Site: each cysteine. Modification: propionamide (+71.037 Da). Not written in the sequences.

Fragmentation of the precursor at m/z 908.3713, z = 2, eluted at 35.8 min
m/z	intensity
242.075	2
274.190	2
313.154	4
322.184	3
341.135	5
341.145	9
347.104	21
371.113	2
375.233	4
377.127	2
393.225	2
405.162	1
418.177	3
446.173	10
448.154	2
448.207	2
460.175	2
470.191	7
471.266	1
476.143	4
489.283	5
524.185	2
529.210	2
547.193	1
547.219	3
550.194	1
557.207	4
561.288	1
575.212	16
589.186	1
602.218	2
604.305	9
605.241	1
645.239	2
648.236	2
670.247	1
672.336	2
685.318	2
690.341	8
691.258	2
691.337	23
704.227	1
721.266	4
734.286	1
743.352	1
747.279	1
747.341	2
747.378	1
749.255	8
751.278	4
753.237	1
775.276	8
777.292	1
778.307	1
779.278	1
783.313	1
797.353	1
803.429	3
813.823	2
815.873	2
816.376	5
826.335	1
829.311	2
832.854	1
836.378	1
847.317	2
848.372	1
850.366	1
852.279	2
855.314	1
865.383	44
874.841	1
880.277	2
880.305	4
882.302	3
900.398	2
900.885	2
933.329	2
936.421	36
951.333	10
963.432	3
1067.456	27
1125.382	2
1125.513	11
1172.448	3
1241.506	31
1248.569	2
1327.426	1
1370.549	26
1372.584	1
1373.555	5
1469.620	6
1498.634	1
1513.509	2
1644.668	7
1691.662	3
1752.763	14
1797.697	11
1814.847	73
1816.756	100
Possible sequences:
1. GDCVECMACSDNTVR	0.99
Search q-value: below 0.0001 | From protein: Mannose-6-phosphate isomerase (MPI, P34949) | Residues: 281-295 | Protein's organism: Homo sapiens | Neutral mass: 1814.728 Da
Ion assignments:
y2 +VR: 274.190
y3 +T: 375.233
y4 +N: 489.283
y5 +D: 604.305
y6 +S: 691.337
y7 +C: 865.383
y8 +A: 936.421
y9 +M: 1067.456
y10 +C: 1241.506
y11 +E: 1370.549
y12 +V: 1469.620
b3 +GDC: 347.104
b4 +V: 446.173
b5 +E: 575.212
b6 +C: 749.255
b7 +M: 880.305
b8 +A: 951.333
b9 +C: 1125.382
b11 +SD: 1327.426
y4-H2O: 471.266
y7-NH3: 848.372
y13-NH3(2+): 813.823
b5-H2O: 557.207
b8-H2O: 933.329
a4: 418.177
a5: 547.219
a6: 721.266

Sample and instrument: Material from Homo sapiens was analysed. Experimental condition: material: cerebral cortex; clinical group: Alzheimer disease; extract: sarkosyl-insoluble fraction. The peptides result from digestion with trypsin. What were the spectra measured on? timsTOF Pro.